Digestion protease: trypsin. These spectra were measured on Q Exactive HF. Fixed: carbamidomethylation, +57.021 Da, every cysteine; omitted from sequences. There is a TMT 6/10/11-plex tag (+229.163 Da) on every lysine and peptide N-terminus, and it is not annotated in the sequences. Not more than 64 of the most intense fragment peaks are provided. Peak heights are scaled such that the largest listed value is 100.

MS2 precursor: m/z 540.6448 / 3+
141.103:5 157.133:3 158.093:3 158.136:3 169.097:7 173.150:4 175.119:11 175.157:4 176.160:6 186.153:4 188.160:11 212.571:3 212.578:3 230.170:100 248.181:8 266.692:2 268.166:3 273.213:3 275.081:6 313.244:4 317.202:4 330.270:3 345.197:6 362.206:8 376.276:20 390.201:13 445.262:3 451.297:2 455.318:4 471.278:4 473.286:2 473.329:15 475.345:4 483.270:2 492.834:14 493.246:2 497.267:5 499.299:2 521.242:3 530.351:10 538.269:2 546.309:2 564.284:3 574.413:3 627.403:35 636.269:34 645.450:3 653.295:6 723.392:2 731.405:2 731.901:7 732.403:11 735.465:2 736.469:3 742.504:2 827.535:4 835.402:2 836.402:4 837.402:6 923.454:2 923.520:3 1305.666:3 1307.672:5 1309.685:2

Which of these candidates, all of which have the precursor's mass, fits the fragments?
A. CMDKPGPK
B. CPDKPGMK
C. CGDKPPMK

CMDKPGPK, listed as A.

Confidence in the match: very high
Peak labels: tag ion 230.170, a1 362.206, y1 376.276, b1 390.201, y2-H2O 455.318, y2 473.329, y5++ 492.834, a2 493.246, b4++ 497.267, b2 521.242, y3 530.351, y4 627.403, b3 636.269